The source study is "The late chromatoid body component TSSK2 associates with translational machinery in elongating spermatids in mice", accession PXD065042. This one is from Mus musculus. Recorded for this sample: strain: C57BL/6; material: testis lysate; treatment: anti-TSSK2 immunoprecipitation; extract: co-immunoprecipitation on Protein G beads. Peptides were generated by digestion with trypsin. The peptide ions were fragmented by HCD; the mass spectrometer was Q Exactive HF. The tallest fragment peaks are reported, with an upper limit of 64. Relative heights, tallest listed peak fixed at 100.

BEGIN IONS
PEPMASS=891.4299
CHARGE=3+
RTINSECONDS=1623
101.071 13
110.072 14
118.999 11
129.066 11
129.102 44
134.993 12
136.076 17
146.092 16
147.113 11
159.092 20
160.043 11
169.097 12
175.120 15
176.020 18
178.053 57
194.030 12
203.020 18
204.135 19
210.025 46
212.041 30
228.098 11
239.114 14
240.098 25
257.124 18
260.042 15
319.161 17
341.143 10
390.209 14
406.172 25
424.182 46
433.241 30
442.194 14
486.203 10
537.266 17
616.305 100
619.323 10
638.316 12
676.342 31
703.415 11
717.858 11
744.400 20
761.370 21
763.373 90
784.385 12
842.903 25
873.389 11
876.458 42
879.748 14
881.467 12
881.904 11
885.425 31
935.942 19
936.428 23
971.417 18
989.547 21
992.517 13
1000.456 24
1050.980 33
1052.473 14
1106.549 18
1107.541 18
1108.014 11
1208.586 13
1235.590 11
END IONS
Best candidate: QQTTLTEWYSAQENTFKPESQR - 99%
Formula: C116H174N32O41
Theoretical neutral mass: 2671.2514 Da
Error: +6.2 ppm
Cleavages seen: 15 of 21
From protein: 3'-5' RNA helicase YTHDC2 (Ythdc2, B2RR83)
Taxon: Mus musculus
Marked peaks:
101.07,a1
136.08,imm(Y)
159.09,imm(W)
175.12,y1
239.11,b2-18
240.10,b2-17
257.12,b2
341.14,b3-17
390.21,y3
442.19,b4-17
616.31,y5
717.86,y12^2
744.40,y6
761.37,y13^2
784.39,b7-18
842.90,y14^2
885.43,p-18^3
935.94,y15^2
992.52,y8
1000.46,y16^2
1050.98,y17^2
1106.55,y9
1107.54,y18^2
1208.59,y20^2
1235.59,y10